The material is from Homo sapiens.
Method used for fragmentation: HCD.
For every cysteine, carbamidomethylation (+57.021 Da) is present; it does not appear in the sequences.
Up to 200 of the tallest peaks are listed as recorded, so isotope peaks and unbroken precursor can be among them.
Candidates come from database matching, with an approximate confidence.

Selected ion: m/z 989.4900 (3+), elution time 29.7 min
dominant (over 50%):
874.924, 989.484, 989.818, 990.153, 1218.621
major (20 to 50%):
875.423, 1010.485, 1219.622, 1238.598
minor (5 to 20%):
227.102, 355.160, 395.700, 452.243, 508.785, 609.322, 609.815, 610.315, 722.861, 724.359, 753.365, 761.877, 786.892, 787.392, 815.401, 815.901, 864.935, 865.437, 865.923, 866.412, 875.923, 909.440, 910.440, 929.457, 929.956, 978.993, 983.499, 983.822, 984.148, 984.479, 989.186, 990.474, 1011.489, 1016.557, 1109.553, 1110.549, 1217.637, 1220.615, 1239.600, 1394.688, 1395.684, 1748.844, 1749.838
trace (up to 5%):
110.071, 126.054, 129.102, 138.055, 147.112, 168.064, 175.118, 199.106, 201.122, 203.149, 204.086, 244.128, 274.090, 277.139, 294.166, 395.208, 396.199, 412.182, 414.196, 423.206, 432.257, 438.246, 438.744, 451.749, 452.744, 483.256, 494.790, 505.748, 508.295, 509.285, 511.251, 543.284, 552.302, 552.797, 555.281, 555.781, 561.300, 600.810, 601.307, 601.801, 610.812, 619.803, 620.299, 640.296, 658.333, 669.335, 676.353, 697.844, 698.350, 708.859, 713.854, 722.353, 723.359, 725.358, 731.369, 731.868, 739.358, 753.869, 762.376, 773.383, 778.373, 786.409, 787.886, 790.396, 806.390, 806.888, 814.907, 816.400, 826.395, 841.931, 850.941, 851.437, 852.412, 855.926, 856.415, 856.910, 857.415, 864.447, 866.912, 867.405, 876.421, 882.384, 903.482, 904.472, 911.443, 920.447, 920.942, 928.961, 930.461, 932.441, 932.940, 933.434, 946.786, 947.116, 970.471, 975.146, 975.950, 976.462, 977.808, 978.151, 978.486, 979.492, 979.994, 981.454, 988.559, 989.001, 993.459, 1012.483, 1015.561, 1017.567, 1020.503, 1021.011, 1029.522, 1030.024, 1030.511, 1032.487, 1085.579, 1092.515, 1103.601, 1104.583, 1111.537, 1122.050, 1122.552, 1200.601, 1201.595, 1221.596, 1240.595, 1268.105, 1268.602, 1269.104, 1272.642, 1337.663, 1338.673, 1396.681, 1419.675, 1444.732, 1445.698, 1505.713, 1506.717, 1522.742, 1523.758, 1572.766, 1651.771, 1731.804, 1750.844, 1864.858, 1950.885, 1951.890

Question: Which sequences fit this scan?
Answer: HRQ[Deamidated]GPVNLLSDPEQGVEVTGQYEREK (98%)

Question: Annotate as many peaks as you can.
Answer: imm H = 110.071; y1-H2O = 129.102; y1 = 147.112; int. PE-CO = 199.106; int. LS = 201.122; int. PE = 227.102; b2-NH3 = 277.139; b2 = 294.166; int. PEQ = 355.160; a3 = 395.208; b7^2+ = 395.700; b7^2+ M+1 = 396.199; int. PEQG = 412.182; int. EQGV = 414.196; b3 = 423.206; y3 = 432.257; b8^2+ = 452.243; b8^2+ M+1 = 452.744; y8^2+ = 505.748; b9^2+ = 508.785; b9^2+ M+1 = 509.285; int. PEQGV = 511.251; y4-H2O = 543.284; b10^2+ = 552.302; y9^2+ = 555.281; y9^2+ M+1 = 555.781; y4 = 561.300; b11-H2O^2+ = 600.810; b11-H2O^2+ M+1 = 601.307; b11^2+ = 609.815; b11^2+ M+1 = 610.315; b11^2+ M+2 = 610.812; y10^2+ = 619.803; int. PEQGVE = 640.296; b12^2+ = 658.333; y11^2+ = 669.335; b6 = 676.353; y12^2+ = 697.844; y12^2+ M+1 = 698.350; b13-H2O^2+ = 713.854; b13^2+ = 722.861; b13^2+ M+1 = 723.359; y5 = 724.359; y5 M+1 = 725.358; y13-NH3^2+ = 753.365; y13-NH3^2+ M+1 = 753.869; y13^2+ = 761.877; y13^2+ M+1 = 762.376; b14-NH3^2+ = 778.373; b14^2+ = 786.892; b14^2+ M+1 = 787.392; b7 = 790.396; b15-H2O^2+ = 806.390; b15-H2O^2+ M+1 = 806.888; b15^2+ = 815.401; b15^2+ M+1 = 815.901; b15^2+ M+2 = 816.400; y14^2+ = 826.395; y6 = 852.412; b16-H2O^2+ = 855.926; b16-NH3^2+ = 856.415; b16-NH3^2+ M+1 = 856.910; b16-NH3^2+ M+2 = 857.415; b16^2+ = 864.935; b16^2+ M+1 = 865.437; y15-H2O^2+ = 865.923; y15-NH3^2+ = 866.412; y15-NH3^2+ M+1 = 866.912; y15^2+ = 874.924; y15^2+ M+1 = 875.423; y15^2+ M+2 = 875.923; y15^2+ M+3 = 876.421; b8 = 903.482; y7 = 909.440; y7 M+1 = 910.440; y7 M+2 = 911.443; b17-H2O^2+ = 920.447; b17-H2O^2+ M+1 = 920.942; b17^2+ = 929.457; b17^2+ M+1 = 929.956; b17^2+ M+2 = 930.461; y16^2+ = 932.441; y16^2+ M+1 = 932.940; y16^2+ M+2 = 933.434; b18-NH3^2+ = 970.471; y17^2+ = 975.950; b18^2+ = 978.993; b18^2+ M+1 = 979.492; b18^2+ M+2 = 979.994; p-H2O^3+ = 983.499; p-NH3^3+ = 983.822; p-NH3^3+ M+1 = 984.148; p-NH3^3+ M+2 = 984.479; p^3+ = 989.484; p^3+ M+1 = 989.818; p^3+ M+2 = 990.153; y8-NH3 = 993.459; y8 = 1010.485; y8 M+1 = 1011.489; y8 M+2 = 1012.483; b9 = 1016.557; b9 M+1 = 1017.567; b19-H2O^2+ = 1020.503; b19-H2O^2+ M+1 = 1021.011; b19^2+ = 1029.522; b19^2+ M+1 = 1030.024; y18^2+ = 1032.487; b10-H2O = 1085.579; y9-NH3 = 1092.515; b10 = 1103.601; y9 = 1109.553; y9 M+1 = 1110.549; b21^2+ = 1122.050; b21^2+ M+1 = 1122.552; b11-H2O = 1200.601; b11-H2O M+1 = 1201.595; b11 = 1218.621; b11 M+1 = 1219.622; b11 M+2 = 1220.615; y10 = 1238.598; y10 M+1 = 1239.600; y10 M+2 = 1240.595; b23^2+ = 1268.105; b23^2+ M+1 = 1268.602; b23^2+ M+2 = 1269.104; y23^2+ = 1272.642; y11 = 1337.663; y11 M+1 = 1338.673; y12 = 1394.688; y12 M+1 = 1395.684; y12 M+2 = 1396.681; b13 = 1444.732; y13-NH3 = 1505.713; y13-NH3 M+1 = 1506.717; y13 = 1522.742; y13 M+1 = 1523.758; b14 = 1572.766; y14 = 1651.771; y15-NH3 = 1731.804; y15 = 1748.844; y15 M+1 = 1749.838; y15 M+2 = 1750.844; y17 = 1950.885; y17 M+1 = 1951.890